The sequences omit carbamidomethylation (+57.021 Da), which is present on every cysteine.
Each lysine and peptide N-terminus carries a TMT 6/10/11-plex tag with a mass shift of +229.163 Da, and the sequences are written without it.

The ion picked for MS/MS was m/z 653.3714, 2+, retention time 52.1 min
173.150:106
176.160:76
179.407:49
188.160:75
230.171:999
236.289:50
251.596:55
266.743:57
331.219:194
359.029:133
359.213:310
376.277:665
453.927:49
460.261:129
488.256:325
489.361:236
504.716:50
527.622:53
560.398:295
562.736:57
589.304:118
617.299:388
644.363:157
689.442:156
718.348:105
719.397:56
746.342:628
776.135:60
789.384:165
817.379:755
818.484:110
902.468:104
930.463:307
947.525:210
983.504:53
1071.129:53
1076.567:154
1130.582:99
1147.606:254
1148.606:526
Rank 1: EEEEAIK
Match confidence: 80%
Next best: EEEEALK (prob. 15%)
Fragment annotation under the best match: 230.171 tag ion; 331.219 a1; 359.213 b1; 376.277 y1; 460.261 a2; 488.256 b2; 489.361 y2; 560.398 y3; 589.304 a3; 617.299 b3; 644.363 precursor-H2O(2+); 689.442 y4; 718.348 a4; 746.342 b4; 789.384 a5; 817.379 b5; 818.484 y5; 902.468 a6; 930.463 b6; 947.525 y6

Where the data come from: Organism(s): Mus musculus. Conditions of this sample: material: spinal cord, Triton X-100 insoluble fraction; extract: 0.5% Triton X-100 insoluble fraction. The digestion used trypsin. Data acquired on Orbitrap Fusion Lumos.